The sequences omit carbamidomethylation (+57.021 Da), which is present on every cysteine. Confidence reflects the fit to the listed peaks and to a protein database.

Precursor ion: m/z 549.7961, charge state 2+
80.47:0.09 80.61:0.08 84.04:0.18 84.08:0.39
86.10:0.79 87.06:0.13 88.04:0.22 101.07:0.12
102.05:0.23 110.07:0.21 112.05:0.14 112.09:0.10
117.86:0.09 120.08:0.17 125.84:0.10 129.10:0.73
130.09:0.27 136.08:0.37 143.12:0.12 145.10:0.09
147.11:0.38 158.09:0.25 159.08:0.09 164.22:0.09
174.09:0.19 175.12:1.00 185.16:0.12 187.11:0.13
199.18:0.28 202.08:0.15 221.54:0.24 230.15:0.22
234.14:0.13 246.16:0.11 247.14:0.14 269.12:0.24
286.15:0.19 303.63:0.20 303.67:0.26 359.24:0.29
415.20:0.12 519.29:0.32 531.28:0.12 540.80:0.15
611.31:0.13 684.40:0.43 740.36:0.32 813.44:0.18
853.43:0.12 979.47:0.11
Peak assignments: 84.04 immonium E-H2O; 86.10 immonium L/I; 102.05 a1; 112.09 immonium R-NH3; 158.09 y1-NH3; 175.12 y1; 246.16 y2; 269.12 b2-NH3; 286.15 b2; 359.24 y3; 415.20 b3; 540.80 p-H2O 2+; 611.31 b5; 684.40 y6; 740.36 b6; 813.44 y7; 853.43 b7
Peptide matches:
1) EREPVELAR (confidence 99%)
Chemical formula: C46H79N15O16 | Calculated mass: 1097.5829 Da | Precursor error: -4.8 ppm | Matched intensity: 43% | Backbone bonds with an ion: 6 of 8 | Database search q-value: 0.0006 | Protein: NAD(+) hydrolase SARM1 (SARM1, Q6SZW1) | Precursor neutral mass: 1097.578 Da

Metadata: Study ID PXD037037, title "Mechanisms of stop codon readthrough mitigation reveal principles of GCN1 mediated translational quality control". Species in the dataset: Caenorhabditis elegans and Homo sapiens. The peptides come from proteins digested with trypsin. Peptides were fragmented with HCD and the spectra were recorded on Q Exactive HF.